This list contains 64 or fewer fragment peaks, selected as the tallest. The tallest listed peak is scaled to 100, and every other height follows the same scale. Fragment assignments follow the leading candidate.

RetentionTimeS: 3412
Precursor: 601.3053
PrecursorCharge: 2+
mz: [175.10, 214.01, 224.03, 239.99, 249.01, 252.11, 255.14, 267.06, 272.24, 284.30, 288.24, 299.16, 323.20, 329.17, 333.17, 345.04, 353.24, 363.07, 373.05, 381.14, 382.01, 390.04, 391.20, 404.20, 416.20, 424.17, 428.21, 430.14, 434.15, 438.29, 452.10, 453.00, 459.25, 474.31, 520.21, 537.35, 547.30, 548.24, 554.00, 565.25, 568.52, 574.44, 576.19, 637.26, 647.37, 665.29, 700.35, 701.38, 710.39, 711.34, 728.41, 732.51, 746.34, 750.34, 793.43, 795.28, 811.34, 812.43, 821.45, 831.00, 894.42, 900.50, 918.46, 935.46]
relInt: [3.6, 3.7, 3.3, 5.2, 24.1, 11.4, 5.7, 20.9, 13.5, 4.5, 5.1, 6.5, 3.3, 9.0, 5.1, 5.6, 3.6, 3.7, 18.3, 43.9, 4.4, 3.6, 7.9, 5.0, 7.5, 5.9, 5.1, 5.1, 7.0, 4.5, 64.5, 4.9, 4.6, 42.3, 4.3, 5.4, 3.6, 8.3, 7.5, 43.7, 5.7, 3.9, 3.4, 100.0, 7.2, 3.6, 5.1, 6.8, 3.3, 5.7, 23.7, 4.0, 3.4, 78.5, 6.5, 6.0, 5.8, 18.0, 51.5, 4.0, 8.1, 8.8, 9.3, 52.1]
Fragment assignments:
| m/z | ion |
|---|---|
| 175.10 | y(1) |
| 249.01 | b(2)-H2O |
| 255.14 | y(2)-NH3 |
| 267.06 | b(2) |
| 272.24 | y(2) |
| 363.07 | b(3)-H2O |
| 373.05 | y(3) |
| 381.14 | b(3) |
| 382.01 | b(3) 13C |
| 424.17 | a(4) |
| 434.15 | b(4)-H2O |
| 452.10 | b(4) |
| 453.00 | b(4) 13C |
| 474.31 | y(4) |
| 547.30 | b(5)-H2O |
| 548.24 | b(5)-NH3 |
| 565.25 | b(5) |
| 637.26 | y(5) |
| 700.35 | a(6) |
| 710.39 | b(6)-H2O |
| 711.34 | b(6)-NH3 |
| 728.41 | b(6) |
| 750.34 | y(6) |
| 811.34 | b(7)-H2O |
| 812.43 | b(7)-NH3 |
| 821.45 | y(7) |
| 918.46 | y(8)-NH3 |
| 935.46 | y(8) |
Call: [Acetyl]-SHNALYTTPR
Conf.: 99%
Precursor mass error: +6.1 ppm
Intensity explained: 77%
Bond coverage: 8 of 9
Order not shown by the fragments: S1-H2

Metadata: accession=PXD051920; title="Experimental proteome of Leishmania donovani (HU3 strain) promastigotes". The sample analysed here came from Leishmania donovani. The sample: strain: HU3; material: promastigote cells; time: mid-logarithmic growth phase; medium: RPMI with 10% fetal bovine serum and hemin. Proteins were subjected to digestion with trypsin. Mass spectrometer used: LTQ Orbitrap Velos. Fragment m/z values are accurate only to about 0.5.